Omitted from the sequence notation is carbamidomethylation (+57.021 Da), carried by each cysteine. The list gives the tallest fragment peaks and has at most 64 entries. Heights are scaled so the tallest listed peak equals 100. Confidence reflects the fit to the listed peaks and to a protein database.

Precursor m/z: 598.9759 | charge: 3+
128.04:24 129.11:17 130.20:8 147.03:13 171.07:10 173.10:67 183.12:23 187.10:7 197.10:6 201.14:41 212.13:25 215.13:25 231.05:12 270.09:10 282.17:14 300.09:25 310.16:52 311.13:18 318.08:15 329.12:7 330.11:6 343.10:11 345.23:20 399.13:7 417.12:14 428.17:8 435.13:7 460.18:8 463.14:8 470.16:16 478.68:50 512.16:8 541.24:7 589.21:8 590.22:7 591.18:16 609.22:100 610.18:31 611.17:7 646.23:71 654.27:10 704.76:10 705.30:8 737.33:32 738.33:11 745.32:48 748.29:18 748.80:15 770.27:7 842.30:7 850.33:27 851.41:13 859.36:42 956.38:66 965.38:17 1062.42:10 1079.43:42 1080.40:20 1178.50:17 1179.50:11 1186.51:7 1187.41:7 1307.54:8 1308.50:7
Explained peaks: {"147.03": "y1 +K", "310.16": "y2 +Y", "512.16": "y4 +SD", "609.22": "y5 +P", "737.33": "y6 +K", "850.33": "y7 +I", "965.38": "y8 +D", "1079.43": "y9 +N", "1178.50": "y10 +V", "1307.54": "y11 +E", "654.27": "y11++", "704.76": "y12++ +T", "748.29": "y13++ +S", "201.14": "b2 +VT", "300.09": "b3 +V", "1186.51": "b11", "591.18": "y5-H2O", "1062.42": "y9-NH3", "282.17": "b3-H2O", "173.10": "a2", "460.18": "a5", "589.21": "a6", "470.16": "b5-H2O or y12+++", "610.18": "y5 13C", "738.33": "y6 13C", "851.41": "y7 13C", "1080.40": "y9 13C", "1179.50": "y10 13C", "1187.41": "b11 13C", "1308.50": "y11 13C"}
Suggested sequence: VTVSTEVNDIKPSDYK
How sure: firm
Not ruled out: -
Elemental formula: C78H127N19O29; Mass error: +0.6 ppm; Matched intensity: 52%; Protein: ThiJ/PfpI (Tery_5019, Q10UZ3); Taxon: Trichodesmium erythraeum; Precursor neutral mass: 1793.906 Da; Residues whose order the peaks leave open: V1-T2, S13-D14

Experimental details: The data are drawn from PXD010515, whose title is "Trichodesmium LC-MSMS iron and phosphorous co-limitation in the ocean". Origin (species): Trichodesmium erythraeum IMS101. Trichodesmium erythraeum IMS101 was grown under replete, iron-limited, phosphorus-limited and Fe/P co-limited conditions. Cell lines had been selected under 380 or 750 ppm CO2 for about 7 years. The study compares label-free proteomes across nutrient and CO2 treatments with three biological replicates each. Sample conditions: strain: IMS101. The protein sample was treated with trypsin for digestion. Note that the instrument was Orbitrap Fusion. MS2 resolution: low (0.5 m/z tolerance).